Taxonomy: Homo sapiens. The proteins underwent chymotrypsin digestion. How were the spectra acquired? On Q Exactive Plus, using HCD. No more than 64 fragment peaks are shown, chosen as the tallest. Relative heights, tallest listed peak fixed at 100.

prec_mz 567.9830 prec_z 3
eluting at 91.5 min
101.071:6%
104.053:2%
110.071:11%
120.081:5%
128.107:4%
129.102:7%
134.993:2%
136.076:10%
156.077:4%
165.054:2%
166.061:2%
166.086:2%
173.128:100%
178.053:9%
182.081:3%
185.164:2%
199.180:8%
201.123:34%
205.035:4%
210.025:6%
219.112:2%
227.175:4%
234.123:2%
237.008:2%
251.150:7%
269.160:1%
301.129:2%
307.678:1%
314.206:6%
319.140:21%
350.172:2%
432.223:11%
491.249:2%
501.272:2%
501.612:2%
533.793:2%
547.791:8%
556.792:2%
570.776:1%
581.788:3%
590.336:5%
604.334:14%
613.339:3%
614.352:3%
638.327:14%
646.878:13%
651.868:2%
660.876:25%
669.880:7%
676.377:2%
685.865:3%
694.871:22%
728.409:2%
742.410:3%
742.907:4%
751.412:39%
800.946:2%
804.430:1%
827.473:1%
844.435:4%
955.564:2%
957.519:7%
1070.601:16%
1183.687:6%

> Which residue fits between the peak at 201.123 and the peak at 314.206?
Observed 113.083, residue mass 113.084, matched to leucine or isoleucine (L/I).

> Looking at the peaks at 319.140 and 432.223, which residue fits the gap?
The separation is 113.083, consistent with leucine or isoleucine (L/I) at residue mass 113.084.

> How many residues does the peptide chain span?
The peptide has 14 residues.

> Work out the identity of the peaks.
| m/z | ion |
|---|---|
| 182.081 | y1 +Y |
| 319.140 | y2 +H |
| 432.223 | y3 +I |
| 581.788 | y9++ |
| 638.327 | y10++ +I |
| 694.871 | y11++ +L |
| 751.412 | y12++ +I |
| 800.946 | y13++ +V |
| 201.123 | b2 +TV |
| 314.206 | b3 +I |
| 301.129 | y2-H2O |
| 685.865 | y11-H2O++ |
| 742.410 | y12-H2O++ |
| 173.128 | a2 |
| 199.180 | internal IL-CO |
| 227.175 | internal IL |
| 251.150 | internal IH |
| 104.053 | M immonium |
| 110.071 | H immonium |
| 136.076 | Y immonium |
| 742.907 | y12-H2O++ isotope |

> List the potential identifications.
TVILIERAMKDIHY
Assignment confidence: 99%

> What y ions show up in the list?
y1, y2, y3, y9, y10, y11, y12 and y13.

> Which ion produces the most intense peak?
Ion a2 is the peak at m/z 173.128: the first 2 residues (TV), charge 1+, minus CO.

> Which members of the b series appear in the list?
b2 and b3.

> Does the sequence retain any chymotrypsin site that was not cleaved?
No cut occurred after L4, so the count is 1.